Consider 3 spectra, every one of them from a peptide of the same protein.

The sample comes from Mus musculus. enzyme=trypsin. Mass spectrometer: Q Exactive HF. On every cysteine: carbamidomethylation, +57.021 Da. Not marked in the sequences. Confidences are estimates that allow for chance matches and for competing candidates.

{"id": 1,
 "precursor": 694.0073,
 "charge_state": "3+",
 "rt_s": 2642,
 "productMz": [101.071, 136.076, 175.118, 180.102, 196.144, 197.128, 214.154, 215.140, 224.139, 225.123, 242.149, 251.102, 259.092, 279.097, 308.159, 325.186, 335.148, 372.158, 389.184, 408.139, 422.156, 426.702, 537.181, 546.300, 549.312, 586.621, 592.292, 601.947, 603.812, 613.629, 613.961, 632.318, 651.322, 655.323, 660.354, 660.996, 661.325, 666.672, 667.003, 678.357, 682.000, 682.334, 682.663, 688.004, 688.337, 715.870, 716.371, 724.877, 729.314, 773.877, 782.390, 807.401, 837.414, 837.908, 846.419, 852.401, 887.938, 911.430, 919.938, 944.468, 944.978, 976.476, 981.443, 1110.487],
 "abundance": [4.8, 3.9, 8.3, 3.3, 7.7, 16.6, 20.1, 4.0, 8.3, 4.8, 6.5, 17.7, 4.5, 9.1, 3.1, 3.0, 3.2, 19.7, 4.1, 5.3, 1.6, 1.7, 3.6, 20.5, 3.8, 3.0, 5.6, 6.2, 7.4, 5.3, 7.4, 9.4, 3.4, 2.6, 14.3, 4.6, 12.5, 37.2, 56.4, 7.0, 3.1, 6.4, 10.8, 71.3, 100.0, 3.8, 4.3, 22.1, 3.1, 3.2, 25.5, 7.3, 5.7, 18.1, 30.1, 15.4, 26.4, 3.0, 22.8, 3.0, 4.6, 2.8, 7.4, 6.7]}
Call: QLM(ox)QDELDRKEEQVFR (99%)
Annotated peaks: 175.12 is y1, 549.31 is y4, 678.36 is y5, 807.40 is y6, 546.30 is y8^2, 603.81 is y9^2, 660.35 is y10^2, 724.88 is y11^2, 782.39 is y12^2, 846.42 is y13^2, 919.94 is y14^2, 613.63 is y14^3, 976.48 is y15^2, 651.32 is y15^3, 242.15 is b2, 389.18 is b3, 661.33 is y5-NH3, 715.87 is y11-H2O^2, 773.88 is y12-NH3^2, 837.41 is y13-H2O^2, 837.91 is y13-NH3^2, 887.94 is y14-CH4SO^2, 911.43 is y14-NH3^2, 224.14 is b2-H2O, 225.12 is b2-NH3, 325.19 is b3-CH4SO, 372.16 is b3-NH3, 101.07 is a1, 214.15 is a2, 688.00 is precursor-H2O^3, 688.34 is precursor-NH3^3, 259.09 is int EE, 613.96 is y14^3 13C, 716.37 is y11-H2O^2 13C

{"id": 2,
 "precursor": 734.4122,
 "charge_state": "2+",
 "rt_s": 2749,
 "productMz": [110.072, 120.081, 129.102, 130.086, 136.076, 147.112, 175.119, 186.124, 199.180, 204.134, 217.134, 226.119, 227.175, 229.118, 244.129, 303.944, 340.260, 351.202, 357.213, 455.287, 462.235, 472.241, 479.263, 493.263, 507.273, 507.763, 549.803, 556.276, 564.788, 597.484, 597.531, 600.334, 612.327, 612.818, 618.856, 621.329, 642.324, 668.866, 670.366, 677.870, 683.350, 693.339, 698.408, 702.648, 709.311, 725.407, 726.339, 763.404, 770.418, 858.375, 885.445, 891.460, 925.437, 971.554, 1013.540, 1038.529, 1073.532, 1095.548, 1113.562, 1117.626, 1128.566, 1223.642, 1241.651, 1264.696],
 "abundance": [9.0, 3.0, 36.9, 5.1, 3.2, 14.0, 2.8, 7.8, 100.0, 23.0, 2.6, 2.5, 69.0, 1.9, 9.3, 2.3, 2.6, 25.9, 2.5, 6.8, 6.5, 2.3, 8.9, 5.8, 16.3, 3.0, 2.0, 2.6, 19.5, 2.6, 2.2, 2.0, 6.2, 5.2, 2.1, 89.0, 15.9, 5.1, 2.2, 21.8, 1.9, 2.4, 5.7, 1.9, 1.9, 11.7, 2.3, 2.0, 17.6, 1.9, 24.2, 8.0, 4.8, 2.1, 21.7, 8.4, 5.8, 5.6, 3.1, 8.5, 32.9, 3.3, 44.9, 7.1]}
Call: LILDKDKYQFGK (99%)
Annotated peaks: 147.11 is y1, 204.13 is y2, 351.20 is y3, 479.26 is y4, 642.32 is y5, 770.42 is y6, 885.45 is y7, 1013.54 is y8, 507.27 is y8^2, 1128.57 is y9, 564.79 is y9^2, 1241.65 is y10, 621.33 is y10^2, 677.87 is y11^2, 227.18 is b2, 340.26 is b3, 455.29 is b4, 698.41 is b6, 1117.63 is b9, 1264.70 is b10, 129.10 is y1-H2O, 130.09 is y1-NH3, 186.12 is y2-H2O, 462.24 is y4-NH3, 556.28 is y9-NH3^2, 1223.64 is y10-H2O, 612.33 is y10-H2O^2, 612.82 is y10-NH3^2, 668.87 is y11-H2O^2, 971.55 is b8-H2O, 199.18 is a2, 725.41 is precursor-H2O^2, 229.12 is int LD, 244.13 is int DK, 357.21 is int LDK, 472.24 is int LDKD, 120.08 is Imm-F, 136.08 is Imm-Y

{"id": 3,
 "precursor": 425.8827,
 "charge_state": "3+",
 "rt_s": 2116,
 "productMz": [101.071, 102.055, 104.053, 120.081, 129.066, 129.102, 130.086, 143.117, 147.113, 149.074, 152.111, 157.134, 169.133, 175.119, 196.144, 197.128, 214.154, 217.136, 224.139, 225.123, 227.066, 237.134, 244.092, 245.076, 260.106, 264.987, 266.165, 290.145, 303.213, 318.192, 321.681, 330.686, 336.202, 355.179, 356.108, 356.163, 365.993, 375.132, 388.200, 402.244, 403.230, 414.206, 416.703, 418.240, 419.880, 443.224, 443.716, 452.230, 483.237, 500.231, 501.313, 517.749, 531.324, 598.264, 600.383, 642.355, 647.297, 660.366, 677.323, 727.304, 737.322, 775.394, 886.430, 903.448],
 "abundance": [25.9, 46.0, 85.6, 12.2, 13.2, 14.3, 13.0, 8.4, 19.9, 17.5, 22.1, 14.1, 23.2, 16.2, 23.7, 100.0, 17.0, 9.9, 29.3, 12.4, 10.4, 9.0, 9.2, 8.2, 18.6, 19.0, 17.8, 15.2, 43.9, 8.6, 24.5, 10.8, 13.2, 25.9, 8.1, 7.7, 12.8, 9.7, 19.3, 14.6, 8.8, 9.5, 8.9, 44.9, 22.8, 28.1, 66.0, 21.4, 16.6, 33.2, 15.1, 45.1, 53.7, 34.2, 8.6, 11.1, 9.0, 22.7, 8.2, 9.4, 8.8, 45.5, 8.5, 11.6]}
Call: QLMQDELDRK (99%)
Annotated peaks: 147.11 is y1, 303.21 is y2, 152.11 is y2^2, 418.24 is y3, 531.32 is y4, 266.17 is y4^2, 660.37 is y5, 330.69 is y5^2, 775.39 is y6, 388.20 is y6^2, 903.45 is y7, 452.23 is y7^2, 517.75 is y8^2, 129.10 is y1-H2O, 130.09 is y1-NH3, 642.36 is y5-H2O, 321.68 is y5-H2O^2, 886.43 is y7-NH3, 443.22 is y7-H2O^2, 443.72 is y7-NH3^2, 224.14 is b2-H2O, 225.12 is b2-NH3, 355.18 is b3-H2O, 356.16 is b3-NH3, 483.24 is b4-H2O, 598.26 is b5-H2O, 727.30 is b6-H2O, 101.07 is a1, 214.15 is a2, 419.88 is precursor-H2O^3, 227.07 is int DE-H2O, 244.09 is int QD, 245.08 is int DE, 260.11 is int MQ, 375.13 is int MQD, 102.06 is Imm-E, 104.05 is Imm-M
Looks chimeric with: HVVPNEVVVQR [z=3] - 175.12 is y1, 237.13 is b2, 336.20 is b3, 402.24 is y3, 501.31 is y4, 600.38 is y5

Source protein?
Unconventional myosin-Va (Myo5a, Q99104).